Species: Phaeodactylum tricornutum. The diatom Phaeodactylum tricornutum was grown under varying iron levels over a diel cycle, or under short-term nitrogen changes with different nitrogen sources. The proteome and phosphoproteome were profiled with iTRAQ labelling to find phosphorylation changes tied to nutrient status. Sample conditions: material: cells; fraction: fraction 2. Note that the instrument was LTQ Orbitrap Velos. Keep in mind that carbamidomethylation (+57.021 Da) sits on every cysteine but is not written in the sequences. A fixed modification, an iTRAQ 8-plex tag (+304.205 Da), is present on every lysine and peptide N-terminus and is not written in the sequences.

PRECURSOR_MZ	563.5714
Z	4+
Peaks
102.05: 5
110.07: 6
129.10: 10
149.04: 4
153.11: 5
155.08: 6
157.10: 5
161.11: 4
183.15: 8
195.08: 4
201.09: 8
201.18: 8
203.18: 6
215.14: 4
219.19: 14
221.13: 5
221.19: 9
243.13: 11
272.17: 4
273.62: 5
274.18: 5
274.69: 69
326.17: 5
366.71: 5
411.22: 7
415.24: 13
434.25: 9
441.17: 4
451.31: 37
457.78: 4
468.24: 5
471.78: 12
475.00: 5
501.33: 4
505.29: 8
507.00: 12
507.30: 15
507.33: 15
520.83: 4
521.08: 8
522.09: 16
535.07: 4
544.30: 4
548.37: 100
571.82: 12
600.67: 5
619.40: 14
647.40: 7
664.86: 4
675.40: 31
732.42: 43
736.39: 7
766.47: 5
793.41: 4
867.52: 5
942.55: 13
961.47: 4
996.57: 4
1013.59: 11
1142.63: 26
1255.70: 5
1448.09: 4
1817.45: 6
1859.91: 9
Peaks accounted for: y1 +K 451.31 | y2 +P 548.37 | y2++ 274.69 | y3 +A 619.40 | y4 +F 766.47 | y5 +T 867.52 | y6 +E 996.57 | b1 +E 434.25 | b2 +A 505.29 | b4 +GI 675.40 | b5 +G 732.42 | b7 +PL 942.55 | b8 +A 1013.59 | b9 +E 1142.63 | b3-H2O 544.30 | a4 647.40 | internal GP 155.08 | internal AE 201.09 | internal EL-CO 215.14 | internal EL 243.13 | internal PLAE 411.22 | E immonium 102.05
Best hit: EAGIGPLAELETFAPK
Certainty: 99%
PTMs: only the fixed ones
Share of listed intensity explained: 59%
Bonds covered: 13 of 15
Residues the ladder does not order: G3-I4, P6-L7